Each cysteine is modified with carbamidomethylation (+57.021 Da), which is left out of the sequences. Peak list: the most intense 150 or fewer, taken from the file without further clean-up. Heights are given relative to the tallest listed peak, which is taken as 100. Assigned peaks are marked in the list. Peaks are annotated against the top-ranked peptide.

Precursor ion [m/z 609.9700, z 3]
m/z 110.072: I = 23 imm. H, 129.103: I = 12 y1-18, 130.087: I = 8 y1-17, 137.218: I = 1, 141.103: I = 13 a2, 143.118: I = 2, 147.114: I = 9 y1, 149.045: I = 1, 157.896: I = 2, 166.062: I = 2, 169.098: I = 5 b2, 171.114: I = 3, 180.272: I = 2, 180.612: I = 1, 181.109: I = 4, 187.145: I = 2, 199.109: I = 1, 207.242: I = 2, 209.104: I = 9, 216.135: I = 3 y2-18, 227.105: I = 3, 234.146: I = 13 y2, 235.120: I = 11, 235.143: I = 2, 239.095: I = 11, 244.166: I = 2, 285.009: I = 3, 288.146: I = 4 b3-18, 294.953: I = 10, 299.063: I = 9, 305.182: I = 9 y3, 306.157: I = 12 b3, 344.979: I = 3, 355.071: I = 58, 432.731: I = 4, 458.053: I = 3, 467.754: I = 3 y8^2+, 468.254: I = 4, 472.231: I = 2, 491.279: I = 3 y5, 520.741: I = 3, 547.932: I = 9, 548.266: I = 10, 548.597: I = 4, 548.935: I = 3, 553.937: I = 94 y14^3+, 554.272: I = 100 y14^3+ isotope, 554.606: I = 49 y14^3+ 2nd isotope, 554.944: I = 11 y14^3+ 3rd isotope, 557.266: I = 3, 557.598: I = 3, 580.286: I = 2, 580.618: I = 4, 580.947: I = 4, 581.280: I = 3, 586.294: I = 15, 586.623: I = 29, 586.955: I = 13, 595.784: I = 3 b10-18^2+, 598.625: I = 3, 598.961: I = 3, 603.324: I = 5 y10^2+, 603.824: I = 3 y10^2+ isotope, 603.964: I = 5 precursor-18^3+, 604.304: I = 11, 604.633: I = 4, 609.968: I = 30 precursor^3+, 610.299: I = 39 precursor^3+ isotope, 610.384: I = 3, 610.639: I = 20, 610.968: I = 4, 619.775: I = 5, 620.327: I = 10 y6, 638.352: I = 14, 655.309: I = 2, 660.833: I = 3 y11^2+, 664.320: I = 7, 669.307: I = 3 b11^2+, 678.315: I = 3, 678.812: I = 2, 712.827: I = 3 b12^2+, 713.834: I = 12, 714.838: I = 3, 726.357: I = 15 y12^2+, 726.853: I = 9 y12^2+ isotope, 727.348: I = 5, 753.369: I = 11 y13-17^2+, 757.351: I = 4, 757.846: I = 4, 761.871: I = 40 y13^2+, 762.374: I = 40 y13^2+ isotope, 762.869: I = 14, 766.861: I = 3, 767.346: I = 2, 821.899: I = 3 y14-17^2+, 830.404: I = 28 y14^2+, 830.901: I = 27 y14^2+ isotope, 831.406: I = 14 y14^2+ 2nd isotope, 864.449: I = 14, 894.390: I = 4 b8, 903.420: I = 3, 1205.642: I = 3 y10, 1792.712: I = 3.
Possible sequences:
- APHAMDRDWKESVASK - high, 99%
Modified residues: none
Theoretical neutral mass: 1826.8734 Da
Mass error: +8.1 ppm

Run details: Organism of origin: Homo sapiens. The protease used was trypsin. Fragmentation by HCD.